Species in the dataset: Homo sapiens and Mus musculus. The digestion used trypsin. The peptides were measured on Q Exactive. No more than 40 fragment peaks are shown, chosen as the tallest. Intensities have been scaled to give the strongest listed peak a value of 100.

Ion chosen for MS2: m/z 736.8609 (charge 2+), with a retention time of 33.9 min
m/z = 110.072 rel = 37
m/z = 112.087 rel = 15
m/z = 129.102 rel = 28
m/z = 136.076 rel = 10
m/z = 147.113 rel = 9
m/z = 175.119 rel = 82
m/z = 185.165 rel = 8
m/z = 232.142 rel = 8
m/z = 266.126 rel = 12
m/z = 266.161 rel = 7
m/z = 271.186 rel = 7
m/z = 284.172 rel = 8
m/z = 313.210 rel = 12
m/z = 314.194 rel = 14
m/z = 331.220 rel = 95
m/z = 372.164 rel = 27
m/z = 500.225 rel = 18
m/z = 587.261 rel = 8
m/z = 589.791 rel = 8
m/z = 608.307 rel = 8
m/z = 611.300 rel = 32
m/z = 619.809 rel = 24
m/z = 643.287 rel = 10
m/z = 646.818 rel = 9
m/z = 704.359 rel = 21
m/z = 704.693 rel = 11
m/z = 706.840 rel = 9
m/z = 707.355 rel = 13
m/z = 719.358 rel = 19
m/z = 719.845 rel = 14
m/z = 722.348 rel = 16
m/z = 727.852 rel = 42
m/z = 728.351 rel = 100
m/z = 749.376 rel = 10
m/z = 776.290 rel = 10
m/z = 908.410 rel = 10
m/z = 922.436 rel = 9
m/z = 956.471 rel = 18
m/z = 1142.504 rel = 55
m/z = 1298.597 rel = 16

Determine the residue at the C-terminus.
R (arginine).

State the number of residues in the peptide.
Peptide length = 12 residues.

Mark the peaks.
{"110.072": "Imm-H", "112.087": "Imm-R-NH3", "136.076": "Imm-Y", "175.119": "y1", "266.126": "internal HQ", "313.210": "y2-H2O", "314.194": "y2-NH3", "331.220": "y2", "372.164": "b3", "500.225": "b4", "587.261": "b5", "611.300": "y10-NH3^2", "619.809": "y10^2", "646.818": "y11-NH3^2", "727.852": "parent-H2O^2", "728.351": "parent-NH3^2", "956.471": "y8-NH3", "1142.504": "b10", "1298.597": "b11"}

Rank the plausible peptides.
YAHQSGFHVDRR (confidence 99%)

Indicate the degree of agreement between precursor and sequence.
The m/z calculates to 736.8607, so the error is +0.2 ppm.